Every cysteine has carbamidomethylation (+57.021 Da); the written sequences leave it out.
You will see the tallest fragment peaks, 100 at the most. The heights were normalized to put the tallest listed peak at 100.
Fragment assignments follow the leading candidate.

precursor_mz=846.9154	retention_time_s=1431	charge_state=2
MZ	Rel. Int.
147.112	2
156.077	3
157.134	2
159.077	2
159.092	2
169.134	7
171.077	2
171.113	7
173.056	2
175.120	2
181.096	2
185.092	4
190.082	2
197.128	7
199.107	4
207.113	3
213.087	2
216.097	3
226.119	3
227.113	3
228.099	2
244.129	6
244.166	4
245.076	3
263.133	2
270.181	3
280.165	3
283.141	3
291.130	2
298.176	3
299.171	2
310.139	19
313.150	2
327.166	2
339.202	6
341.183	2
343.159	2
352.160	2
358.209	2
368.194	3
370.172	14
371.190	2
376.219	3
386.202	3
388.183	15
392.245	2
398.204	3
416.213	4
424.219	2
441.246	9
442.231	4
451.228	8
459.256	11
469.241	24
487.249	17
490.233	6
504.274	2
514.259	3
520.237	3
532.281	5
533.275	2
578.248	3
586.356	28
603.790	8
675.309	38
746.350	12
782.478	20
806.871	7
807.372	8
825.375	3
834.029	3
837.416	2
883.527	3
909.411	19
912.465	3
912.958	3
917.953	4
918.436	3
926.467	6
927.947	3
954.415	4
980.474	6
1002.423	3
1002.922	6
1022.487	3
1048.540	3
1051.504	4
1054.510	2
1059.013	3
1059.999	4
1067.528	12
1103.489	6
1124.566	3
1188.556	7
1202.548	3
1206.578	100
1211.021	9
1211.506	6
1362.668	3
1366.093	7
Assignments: 156.077 y1, 227.113 y2, 578.248 y5, 675.309 y6, 746.350 y7, 909.411 y8, 1022.487 y9, 1206.578 y11, 603.790 y11^2, 1362.668 y13, 244.129 b3, 388.183 b5, 487.249 b6, 1188.556 y11-18, 226.119 b3-18, 313.150 b4-18, 370.172 b5-18, 469.241 b6-18, 459.256 a6, 169.134 int VP-28, 185.092 int PS, 197.128 int VP, 280.165 int PSI-18, 298.176 int PSI, 341.183 int SGVP, 520.237 int PSTYA
Assignment: AATSGVPSIYAPSTYAH
P(correct): 0.99
Mods: none; Theoretical neutral mass: 1691.8155 Da; Intensity explained: 50%; Source protein: Lipolysis-stimulated lipoprotein receptor (LSR, Q86X29); Position in protein: 314-330; Precursor neutral mass: 1691.816 Da; Residues the ladder does not order: A1-T3, P7-S8, S13-Y15

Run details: Sampled organism(s): Homo sapiens. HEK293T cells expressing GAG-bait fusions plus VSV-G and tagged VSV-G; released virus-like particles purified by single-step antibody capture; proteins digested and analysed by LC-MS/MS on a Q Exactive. Tandem mass spectra were obtained by HCD.